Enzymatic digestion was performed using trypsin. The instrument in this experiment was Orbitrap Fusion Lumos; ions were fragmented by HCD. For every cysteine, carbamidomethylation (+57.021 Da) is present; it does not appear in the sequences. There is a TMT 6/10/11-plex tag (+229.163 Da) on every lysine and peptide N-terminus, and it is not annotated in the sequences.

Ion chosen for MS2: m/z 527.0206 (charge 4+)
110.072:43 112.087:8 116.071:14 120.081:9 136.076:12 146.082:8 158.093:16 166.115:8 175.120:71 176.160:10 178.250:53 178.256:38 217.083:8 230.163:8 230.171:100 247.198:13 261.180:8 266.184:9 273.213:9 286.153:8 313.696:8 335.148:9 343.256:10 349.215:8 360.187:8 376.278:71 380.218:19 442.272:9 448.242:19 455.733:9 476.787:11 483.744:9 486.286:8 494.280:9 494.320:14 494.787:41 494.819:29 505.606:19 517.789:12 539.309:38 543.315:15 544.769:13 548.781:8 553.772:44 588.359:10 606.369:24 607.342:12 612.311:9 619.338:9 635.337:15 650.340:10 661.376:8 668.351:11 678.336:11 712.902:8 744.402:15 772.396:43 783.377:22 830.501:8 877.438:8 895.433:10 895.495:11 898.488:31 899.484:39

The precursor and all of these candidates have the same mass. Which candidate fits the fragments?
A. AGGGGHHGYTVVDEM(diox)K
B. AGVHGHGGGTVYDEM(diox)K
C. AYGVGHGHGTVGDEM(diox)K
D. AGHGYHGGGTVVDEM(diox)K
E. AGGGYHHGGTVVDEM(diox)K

Option E.

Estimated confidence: 0.90
Fragment annotation: 376.28 -> y1, 539.31 -> y2, 668.35 -> y3, 783.38 -> y4, 635.34 -> b5, 772.40 -> b6, 483.74 -> b8++, 612.31 -> b11++, 650.34 -> y3-H2O, 553.77 -> b10-H2O++, 273.21 -> a1, 607.34 -> a5, 744.40 -> a6, 110.07 -> immonium H, 136.08 -> immonium Y, 230.17 -> cleaved tag